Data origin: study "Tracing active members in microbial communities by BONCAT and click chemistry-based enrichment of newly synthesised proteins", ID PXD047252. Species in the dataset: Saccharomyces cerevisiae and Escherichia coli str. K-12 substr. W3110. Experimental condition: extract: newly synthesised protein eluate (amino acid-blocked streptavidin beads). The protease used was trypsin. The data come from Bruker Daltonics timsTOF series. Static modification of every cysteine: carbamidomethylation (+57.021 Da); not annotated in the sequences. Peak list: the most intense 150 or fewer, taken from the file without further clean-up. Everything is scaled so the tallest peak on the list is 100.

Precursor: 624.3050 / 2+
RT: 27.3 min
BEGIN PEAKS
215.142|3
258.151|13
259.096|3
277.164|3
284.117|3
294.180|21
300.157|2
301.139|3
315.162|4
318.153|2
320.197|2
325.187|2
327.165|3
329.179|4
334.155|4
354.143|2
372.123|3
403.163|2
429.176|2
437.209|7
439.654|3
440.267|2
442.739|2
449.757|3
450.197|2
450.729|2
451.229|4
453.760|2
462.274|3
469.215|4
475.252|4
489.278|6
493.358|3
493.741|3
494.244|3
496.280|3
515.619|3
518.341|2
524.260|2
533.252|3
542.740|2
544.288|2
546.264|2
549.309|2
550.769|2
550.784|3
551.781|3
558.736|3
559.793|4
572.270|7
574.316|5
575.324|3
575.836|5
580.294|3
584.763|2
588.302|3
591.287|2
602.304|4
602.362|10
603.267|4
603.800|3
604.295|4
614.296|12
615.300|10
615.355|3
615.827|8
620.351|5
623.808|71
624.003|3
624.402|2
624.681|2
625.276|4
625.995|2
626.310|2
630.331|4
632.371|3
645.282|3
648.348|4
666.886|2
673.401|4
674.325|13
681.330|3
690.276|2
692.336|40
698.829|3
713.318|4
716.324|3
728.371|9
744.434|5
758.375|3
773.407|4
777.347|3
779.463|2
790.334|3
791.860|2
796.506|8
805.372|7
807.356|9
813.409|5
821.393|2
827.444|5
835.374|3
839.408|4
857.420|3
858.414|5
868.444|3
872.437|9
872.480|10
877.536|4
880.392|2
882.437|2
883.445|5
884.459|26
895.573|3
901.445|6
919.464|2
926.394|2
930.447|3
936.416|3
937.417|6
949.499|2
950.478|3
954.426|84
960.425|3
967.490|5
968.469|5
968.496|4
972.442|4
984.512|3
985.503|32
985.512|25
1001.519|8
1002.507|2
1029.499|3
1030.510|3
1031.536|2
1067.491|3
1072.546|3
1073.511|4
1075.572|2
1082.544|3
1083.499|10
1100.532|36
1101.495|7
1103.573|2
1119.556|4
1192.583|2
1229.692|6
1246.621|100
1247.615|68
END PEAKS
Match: FDTGVRYDFK, 99%
Mods: none
Molecular formula: C58H82N14O17
Calculated monoisotopic mass: 1246.5982 Da
Mass error: -2.2 ppm
Bond coverage: 9 of 9
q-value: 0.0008
Source protein: Tryptophanase (tnaA, Q8XB34)
Location: 159-168
Taxon: Escherichia coli
Termini: one end was not made by the enzyme
Order not fixed by the main ion series: none
Explained peaks:
294.18	y2
403.16	b4-H2O
542.74	b9-NH3^2
550.77	y9^2
572.27	y4
728.37	y5
821.39	b7-H2O
827.44	y6
839.41	b7
884.46	y7
936.42	b8-H2O
954.43	b8
967.49	y8-H2O
968.50	y8-H2O isotope
985.51	y8
1100.53	y9
1101.50	b9